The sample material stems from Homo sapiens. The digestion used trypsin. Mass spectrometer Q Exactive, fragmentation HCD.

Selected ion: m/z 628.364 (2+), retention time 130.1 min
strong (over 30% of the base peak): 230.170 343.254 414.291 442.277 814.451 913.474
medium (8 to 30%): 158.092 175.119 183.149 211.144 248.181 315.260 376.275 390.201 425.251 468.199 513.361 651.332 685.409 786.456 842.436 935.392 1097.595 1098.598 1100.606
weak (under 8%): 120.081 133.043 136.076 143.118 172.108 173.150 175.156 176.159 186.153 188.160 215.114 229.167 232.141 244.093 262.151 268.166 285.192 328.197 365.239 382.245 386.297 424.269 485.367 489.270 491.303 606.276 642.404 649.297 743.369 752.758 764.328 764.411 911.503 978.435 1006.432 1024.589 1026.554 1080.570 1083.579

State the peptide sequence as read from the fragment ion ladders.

Precursor (2+) at m/z 628.364: neutral mass 1254.713 Da.

y series, read from the C-terminus, starting from water plus a proton (19.018):
y1 175.119: +156.101 = R
y2 232.141: +57.022 = G
y4 442.277: +210.136 = a gap, perhaps L/I + P
y 743.369: +301.092 = a gap, perhaps D + W
y 842.436: +99.067 = V
y 913.474: +71.038 = A
From the final y ion to the whole peptide (MH+): 342.25 = L/I with the terminal +229.16

b-ion ladder, read starting at the N-terminus, from a single proton (1.007):
b1 343.254: +342.247 = L/I with the terminal +229.16
b2 414.291: +71.037 = A
b3 513.361: +99.070 = V
b5 685.409: +172.048 = a gap, perhaps D + G
b6 814.451: +129.042 = E
b7 911.503: +97.052 = P
b8 1024.589: +113.086 = L/I
Subtract the last b ion from the whole peptide (MH+, less water): 213.12 = a gap, perhaps G + R, or N + V

Partial sequence: (tmt)-LAV<172.048>EPLGR. Read L as L or I.

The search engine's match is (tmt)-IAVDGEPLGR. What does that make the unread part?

- DG: calculated 172.048, observed 172.048
Total: 1254.713 Da calculated, 1254.713 Da from the precursor.

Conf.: 99%
What each peak is: y1-NH3 (158.092) | y1 (175.119) | internal PL-CO (183.149) | internal PL (211.144) | y2-NH3 (215.114) | tag ion (230.170) | y2 (232.141) | internal PLG (268.166) | a1 (315.260) | y3-NH3 (328.197) | b1 (343.254) | a2 (386.297) | b2 (414.291) | y4-H2O (424.269) | y4-NH3 (425.251) | y4 (442.277) | a3 (485.367) | b3 (513.361) | b5 (685.409) | y7 (743.369) | a6 (786.456) | b6 (814.451) | y8 (842.436) | b7 (911.503) | y9 (913.474) | b8 (1024.589)